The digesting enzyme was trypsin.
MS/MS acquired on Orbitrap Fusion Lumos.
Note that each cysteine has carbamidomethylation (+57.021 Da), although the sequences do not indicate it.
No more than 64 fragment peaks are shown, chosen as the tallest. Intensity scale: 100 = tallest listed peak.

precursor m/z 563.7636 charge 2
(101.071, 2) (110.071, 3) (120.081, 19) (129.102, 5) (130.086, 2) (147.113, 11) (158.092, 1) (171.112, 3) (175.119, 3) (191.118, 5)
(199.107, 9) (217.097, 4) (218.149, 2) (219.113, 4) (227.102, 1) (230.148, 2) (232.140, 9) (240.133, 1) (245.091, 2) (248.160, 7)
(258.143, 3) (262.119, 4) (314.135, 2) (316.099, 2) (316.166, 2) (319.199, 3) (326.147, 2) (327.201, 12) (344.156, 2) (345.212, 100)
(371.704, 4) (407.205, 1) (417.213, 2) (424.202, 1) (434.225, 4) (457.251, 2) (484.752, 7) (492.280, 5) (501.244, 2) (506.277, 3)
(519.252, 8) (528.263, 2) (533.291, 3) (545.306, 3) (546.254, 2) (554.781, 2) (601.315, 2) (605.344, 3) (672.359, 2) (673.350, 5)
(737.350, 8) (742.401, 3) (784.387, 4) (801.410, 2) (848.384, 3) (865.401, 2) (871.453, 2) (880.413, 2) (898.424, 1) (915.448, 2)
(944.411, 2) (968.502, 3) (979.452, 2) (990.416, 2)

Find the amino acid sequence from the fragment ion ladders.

In neutral form, the 2+ precursor at m/z 563.7636 has a mass of 1125.513 Da.

The y ladder begins at 19.018 (water plus a proton) and is read from the C-terminus:
y1 147.113: +128.095 = K
y2 218.149: +71.036 = A
y3 319.199: +101.050 = T
y4 434.225: +115.026 = D
y5 533.291: +99.066 = V
y7 737.350: +204.059 = a gap consistent with G + M(+15.99)
y8 865.401: +128.051 = Q
y9 979.452: +114.051 = N
Interval from the last y ion to the full peptide (MH+): 147.07 = F

So far the sequence reads FNQ(204.059 Da)VDTAK, with masses in place of the unread parts.

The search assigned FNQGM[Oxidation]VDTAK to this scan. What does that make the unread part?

GM[Oxidation] weighs 204.057, for the gap of 204.059.
Total: 1125.512 Da calculated, 1125.513 Da from the precursor.

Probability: 99%
Peak labels: y1+ = 147.11, y2+ = 218.15, y3+ = 319.20, y4+ = 434.23, y5+ = 533.29, y7+ = 737.35, y8+ = 865.40, y9+ = 979.45, b2+ = 262.12, y1-H2O+ = 129.10, y1-NH3+ = 130.09, y5-H2O++ = 258.14, y7-CH4SO+ = 673.35, y8-CH4SO+ = 801.41, y8-NH3+ = 848.38, y8-H2O++ = 424.20, y9-CH4SO+ = 915.45, b2-NH3+ = 245.09, Q immonium = 101.07, F immonium = 120.08